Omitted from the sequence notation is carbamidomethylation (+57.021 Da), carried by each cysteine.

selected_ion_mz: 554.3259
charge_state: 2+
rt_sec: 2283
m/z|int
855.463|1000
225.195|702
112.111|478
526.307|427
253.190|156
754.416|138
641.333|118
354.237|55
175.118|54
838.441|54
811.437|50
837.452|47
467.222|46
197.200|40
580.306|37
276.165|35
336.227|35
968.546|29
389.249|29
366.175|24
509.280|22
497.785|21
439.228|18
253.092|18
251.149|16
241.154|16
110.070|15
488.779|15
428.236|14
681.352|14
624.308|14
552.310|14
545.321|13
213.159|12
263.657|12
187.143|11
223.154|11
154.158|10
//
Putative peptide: (+26)-IITLDHITR - 85%; alternatively something else - 15%
Calculated monoisotopic mass: 1106.6448 Da
Precursor mass error: -6.8 ppm
Matched intensity: 93%
Source protein: Glucosamine-6-phosphate deaminase (nagB, A5FB65)
Organism: Flavobacterium johnsoniae
Observed mass: 1106.637 Da
Order not shown by the fragments: none
Interpreted peaks: {"y7": 855.463, "a2": 225.195, "a1": 112.111, "y4": 526.307, "b2": 253.190, "y6": 754.416, "y5": 641.333, "b3": 354.237, "y1": 175.118, "y7-17": 838.441, "y7-18": 837.452, "internal TLDH": 467.222, "y2": 276.165, "b3-18": 336.227, "y8": 968.546, "y3": 389.249, "internal LDH": 366.175, "y4-17": 509.280, "internal DH": 253.092, "internal HI": 251.149, "imm. H": 110.070, "y7(2+)": 428.236, "y5-17": 624.308, "parent-18(2+)": 545.321, "y4(2+)": 263.657, "internal HI-28": 223.154}

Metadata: The sample was obtained from Flavobacterium johnsoniae UW101. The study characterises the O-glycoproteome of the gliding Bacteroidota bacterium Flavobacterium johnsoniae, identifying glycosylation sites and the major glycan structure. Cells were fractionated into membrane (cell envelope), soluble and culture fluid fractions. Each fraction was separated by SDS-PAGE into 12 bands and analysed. Proteolysis was carried out with trypsin. Instrument used: Orbitrap Fusion Lumos.